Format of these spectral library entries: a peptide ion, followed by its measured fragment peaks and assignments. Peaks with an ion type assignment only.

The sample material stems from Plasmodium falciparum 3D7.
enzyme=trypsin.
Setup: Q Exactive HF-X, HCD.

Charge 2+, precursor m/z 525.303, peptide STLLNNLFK
74.0609 [0.064][T immonium] 84.0815 [0.202][K-NH3 immonium] 86.0971 [1.000][L/I immonium] 120.0812 [0.422][F immonium] 129.1025 [0.374][y1-H2O]
147.1131 [0.203][y1] 161.0922 [0.193][a2] 215.1390 [0.046][internal TL] 227.1750 [0.042][internal LL] 284.1608 [0.124][b3-H2O]
294.1804 [0.081][y2] 302.1701 [0.026][b3] 342.1773 [0.089][internal LNN] 407.2635 [0.026][y3] 455.2601 [0.037][internal LLNN]
504.2848 [0.023][y4-NH3] 521.3074 [0.019][y4] 635.3494 [0.143][y5] 748.4371 [0.207][y6] 861.5197 [0.122][y7]
Probability: 99%

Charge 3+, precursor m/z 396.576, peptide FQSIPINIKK
84.0452 [0.036][Q-NH3 immonium] 84.0815 [0.197][K-NH3 immonium] 86.0972 [0.717][L/I immonium] 87.0561 [0.035][N immonium] 120.0813 [1.000][F immonium]
129.1026 [0.369][y1-H2O] 275.2076 [0.091][y2] 276.1351 [0.101][b2] 325.1862 [0.113][internal PIN] 356.7393 [0.124][y6++]
458.2409 [0.073][b4-H2O] 476.2535 [0.066][b4] 502.3359 [0.133][y4] 615.4193 [0.056][y5] 712.4711 [0.237][y6]
Probability: 99%